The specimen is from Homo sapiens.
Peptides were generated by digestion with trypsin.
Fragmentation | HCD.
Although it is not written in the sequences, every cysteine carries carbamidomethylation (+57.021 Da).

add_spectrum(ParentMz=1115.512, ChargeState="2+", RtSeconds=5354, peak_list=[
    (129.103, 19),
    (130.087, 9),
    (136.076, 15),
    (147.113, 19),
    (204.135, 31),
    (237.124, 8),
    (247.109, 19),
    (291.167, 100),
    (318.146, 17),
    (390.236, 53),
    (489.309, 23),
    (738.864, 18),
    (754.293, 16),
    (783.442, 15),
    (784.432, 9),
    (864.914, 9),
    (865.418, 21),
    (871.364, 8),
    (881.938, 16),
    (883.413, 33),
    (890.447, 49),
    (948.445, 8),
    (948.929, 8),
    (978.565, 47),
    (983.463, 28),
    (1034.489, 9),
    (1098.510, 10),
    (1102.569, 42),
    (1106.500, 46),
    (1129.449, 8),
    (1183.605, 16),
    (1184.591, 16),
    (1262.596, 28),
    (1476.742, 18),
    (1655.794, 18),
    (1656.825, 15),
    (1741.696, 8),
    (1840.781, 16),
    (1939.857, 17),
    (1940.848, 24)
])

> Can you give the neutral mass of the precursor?
From (m/z − 1.00728) × 2 we get 2229.009 Da.

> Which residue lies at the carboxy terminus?
K, that is, lysine.

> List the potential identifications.
YTAESSDTLCPRCAEVVSGK
Certainty: high

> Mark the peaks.
129.103 = y1-H2O, 130.087 = y1-NH3, 136.076 = imm Y, 147.113 = y1, 204.135 = y2, 237.124 = a2, 247.109 = b2-H2O, 291.167 = y3, 318.146 = b3-H2O, 390.236 = y4, 489.309 = y5, 738.864 = y13^2, 754.293 = b7, 871.364 = b15^2, 883.413 = y16^2, 983.463 = y18^2, 1102.569 = y10, 1106.500 = prec-H2O^2, 1262.596 = y11, 1476.742 = y13, 1741.696 = b15, 1840.781 = b16, 1939.857 = b17, 1940.848 = b17 M+1

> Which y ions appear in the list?
y1, y2, y3, y4, y5, y10, y11, y13, y16 and y18.

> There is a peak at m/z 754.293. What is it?
The ion b7 accounts for m/z 754.293: the first 7 residues (YTAESSD), charge 1+.

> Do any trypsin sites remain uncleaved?
Yes: after R12 (1 in all).